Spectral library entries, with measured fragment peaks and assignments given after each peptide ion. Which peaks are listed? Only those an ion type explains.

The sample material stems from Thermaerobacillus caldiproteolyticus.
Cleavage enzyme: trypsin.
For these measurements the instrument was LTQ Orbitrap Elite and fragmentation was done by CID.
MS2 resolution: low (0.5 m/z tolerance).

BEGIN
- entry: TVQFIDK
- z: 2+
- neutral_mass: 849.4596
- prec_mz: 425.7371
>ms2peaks
173.02 / 31 (a2+) | 201.04 / 22 (b2+) | 312.01 / 2 (b3-NH3+) | 329.11 / 5 (b3+) | 375.16 / 4 (y3+) | 416.73 / 36 (p-H2O++) | 522.24 / 12 (y4+) | 589.23 / 3 (b5+) |
632.33 / 3 (y5-H2O+) | 633.30 / 9 (y5-NH3+) | 634.34 / 3 (y5-NH3+ M+1) | 650.33 / 100 (y5+) | 651.34 / 24 (y5+ M+1)
END
How sure: confident, 98%

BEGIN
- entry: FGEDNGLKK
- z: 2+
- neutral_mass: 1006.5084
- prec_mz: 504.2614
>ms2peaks
177.03 / 12 (a2+) | 205.00 / 28 (b2+) | 275.27 / 7 (y2+) | 388.38 / 8 (y3+) | 402.32 / 20 (y7++) | 430.85 / 79 (y8++) | 445.27 / 13 (y4+) | 449.13 / 70 (b4+) |
450.32 / 13 (b4+ M+1) | 495.52 / 100 (p-H2O++) | 559.31 / 96 (y5+) | 560.33 / 30 (y5+ M+1) | 656.49 / 6 (y6-H2O+) | 657.36 / 6 (y6-NH3+) | 674.38 / 55 (y6+) | 675.37 / 19 (y6+ M+1) |
716.32 / 11 (b7-NH3+) | 733.31 / 8 (b7+) | 803.42 / 42 (y7+) | 804.60 / 12 (y7+ M+1) | 843.31 / 9 (b8-H2O+ or y8-NH3+) | 860.41 / 50 (y8+)
END
How sure: confident, 99%